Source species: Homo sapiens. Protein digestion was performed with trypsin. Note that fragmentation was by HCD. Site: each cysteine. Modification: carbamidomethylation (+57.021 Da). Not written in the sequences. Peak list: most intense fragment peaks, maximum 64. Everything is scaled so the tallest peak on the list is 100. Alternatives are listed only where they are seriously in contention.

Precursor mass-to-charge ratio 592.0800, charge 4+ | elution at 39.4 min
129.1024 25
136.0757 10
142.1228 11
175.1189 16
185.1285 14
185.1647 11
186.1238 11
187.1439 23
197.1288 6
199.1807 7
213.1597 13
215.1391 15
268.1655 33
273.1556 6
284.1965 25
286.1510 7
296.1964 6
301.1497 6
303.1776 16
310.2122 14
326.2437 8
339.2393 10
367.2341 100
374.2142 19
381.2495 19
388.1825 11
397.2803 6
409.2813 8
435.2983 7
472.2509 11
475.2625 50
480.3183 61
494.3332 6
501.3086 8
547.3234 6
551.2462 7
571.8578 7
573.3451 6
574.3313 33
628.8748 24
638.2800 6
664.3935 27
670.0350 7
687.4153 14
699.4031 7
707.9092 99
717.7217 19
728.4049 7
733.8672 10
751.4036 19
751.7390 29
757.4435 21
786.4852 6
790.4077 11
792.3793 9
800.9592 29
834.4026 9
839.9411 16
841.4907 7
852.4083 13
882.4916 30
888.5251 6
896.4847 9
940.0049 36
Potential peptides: {"ITSGKDYSVSANSRIVIVTAGAR": "90%"}
Modifications: none | Formula: C101H173N31O34 | Theoretical neutral mass: 2364.2761 Da | From protein: L-lactate dehydrogenase C chain (LDHC, P07864) | Location: 77-99 | Species: Homo sapiens | Observed mass: 2364.291 Da | Residues whose order the peaks leave open: S3-K5, S13-R14, G21-A22
Peak labels: y14^2 at 707.9092, y5 at 475.2625, y18^2 at 940.0049, y6 at 574.3313, y17^2 at 882.4916, y16^2 at 800.9592, y22^3 13C at 751.7390, y13^2 at 664.3935, y12^2 at 628.8748, a2 at 187.1439, y15^2 at 757.4435, y4 at 374.2142, y22^3 at 751.4036, y21^3 at 717.7217, y3 at 303.1776, b16^2 at 839.9411, y1 at 175.1189, b2 at 215.1391, y7 at 687.4153, b8 at 852.4083, IV internal at 213.1597, GK internal at 186.1238, b15^2 at 790.4077, IV-28 internal at 185.1647, SGKD internal at 388.1825, imm(Y) at 136.0757, b14^2 at 733.8672, b17^2 at 896.4847, b8-18 at 834.4026, IVI internal at 326.2437, y11^2 at 571.8578, y3-17 at 286.1510, y14-17^2 at 699.4031, b2-18 at 197.1288, SGK internal at 273.1556, y8 at 786.4852, GKD internal at 301.1497